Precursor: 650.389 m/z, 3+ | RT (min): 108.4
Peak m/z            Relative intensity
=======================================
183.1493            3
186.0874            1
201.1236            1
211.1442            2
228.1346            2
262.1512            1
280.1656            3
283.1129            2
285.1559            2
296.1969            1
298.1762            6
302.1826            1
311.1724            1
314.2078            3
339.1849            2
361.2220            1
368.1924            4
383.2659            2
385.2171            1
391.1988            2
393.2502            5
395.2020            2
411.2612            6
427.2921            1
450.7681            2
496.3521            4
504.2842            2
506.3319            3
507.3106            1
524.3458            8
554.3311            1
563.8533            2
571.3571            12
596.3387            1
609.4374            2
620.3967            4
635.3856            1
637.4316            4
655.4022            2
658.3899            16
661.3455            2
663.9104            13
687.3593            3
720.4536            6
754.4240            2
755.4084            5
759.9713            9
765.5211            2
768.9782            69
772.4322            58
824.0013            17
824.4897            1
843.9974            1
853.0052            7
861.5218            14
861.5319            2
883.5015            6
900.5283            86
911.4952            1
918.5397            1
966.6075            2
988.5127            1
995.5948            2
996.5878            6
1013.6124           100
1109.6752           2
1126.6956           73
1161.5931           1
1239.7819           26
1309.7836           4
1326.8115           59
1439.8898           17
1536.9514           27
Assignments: y2 +SR 262.1512 | y3 +V 361.2220 | y5 +PL 571.3571 | y6 +S 658.3899 | y7 +N 772.4322 | y8 +K 900.5283 | y8^2 450.7681 | y9 +L 1013.6124 | y9^2 507.3106 | y10 +L 1126.6956 | y10^2 563.8533 | y11 +L 1239.7819 | y11^2 620.3967 | y12 +S 1326.8115 | y12^2 663.9104 | y13 +L 1439.8898 | y13^2 720.4536 | y14 +P 1536.9514 | y14^2 768.9782 | y16^2 +GQ 861.5218 | b3 +GGI 228.1346 | b4 +G 285.1559 | y5-17 554.3311 | y7-18 754.4240 | y7-17 755.4084 | y8-17 883.5015 | y9-18 995.5948 | y9-17 996.5878 | y10-17 1109.6752 | y12-17 1309.7836 | y12-17^2 655.4022 | y14-18^2 759.9713 | y15-18^2 824.0013 | y15-17^2 824.4897 | y16-17^2 853.0052 | b5-18 395.2020 | b10-18 918.5397 | int PL-28 183.1493 | int GQ 186.0874 | int LS 201.1236 | int PL 211.1442 | int PLS-18 280.1656 | int LSL-18 296.1969 | int PLS 298.1762 | int LSL 314.2078 | int PLSL 411.2612 | int LSLL 427.2921 | int PLSLL 524.3458 | int PLSLLL 637.4316
Assignment: GGIGQPLSLLLKNSPLVSR
Probability correct: 99%
Mods: none; Formula: C87H153N25O25; Calculated mass: 1948.1469 Da; Cleavages seen: 14 of 18; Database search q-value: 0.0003; Protein: Malate dehydrogenase, mitochondrial (Mdh2, P08249); Residues: 34-52; Taxon: Mus musculus; Cleavage: one end was not made by the enzyme

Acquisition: The sample was taken from Mus musculus. Sample conditions: strain: CBB6F1; material: mandible (dentary); genotype: wild type; treatment: post-mortem at 21 °C; time: 24 h post-mortem. Peptides were generated by digestion with trypsin. What were the spectra measured on? Q Exactive.